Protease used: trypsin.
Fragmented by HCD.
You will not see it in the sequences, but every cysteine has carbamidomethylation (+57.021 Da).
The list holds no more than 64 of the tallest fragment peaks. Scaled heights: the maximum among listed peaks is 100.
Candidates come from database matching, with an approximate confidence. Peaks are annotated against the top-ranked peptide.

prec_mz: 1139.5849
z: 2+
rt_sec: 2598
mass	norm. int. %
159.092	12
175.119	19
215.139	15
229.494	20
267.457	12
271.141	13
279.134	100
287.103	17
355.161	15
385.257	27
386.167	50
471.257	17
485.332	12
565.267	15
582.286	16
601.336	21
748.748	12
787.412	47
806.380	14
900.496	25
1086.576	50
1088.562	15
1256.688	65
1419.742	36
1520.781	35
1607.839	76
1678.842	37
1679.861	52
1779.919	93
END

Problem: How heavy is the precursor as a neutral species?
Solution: In daltons, 2277.155, from (m/z − 1.00728) × 2.

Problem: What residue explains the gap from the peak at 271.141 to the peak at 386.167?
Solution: Gap: 115.026 | Match: aspartate (D) | Residue mass: 115.027

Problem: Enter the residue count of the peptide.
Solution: It has 20 residues.

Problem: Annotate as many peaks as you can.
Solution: 159.09 -> imm W; 175.12 -> y1; 215.14 -> internal IT; 271.14 -> b3; 385.26 -> y3; 386.17 -> b4; 582.29 -> b6-H2O; 601.34 -> y5; 787.41 -> y6; 900.50 -> y7; 1086.58 -> y8; 1256.69 -> y10; 1419.74 -> y11; 1520.78 -> y12; 1607.84 -> y13; 1678.84 -> y14; 1779.92 -> y15

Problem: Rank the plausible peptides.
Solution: VGNDITASTYGIWIWSEPIR - very high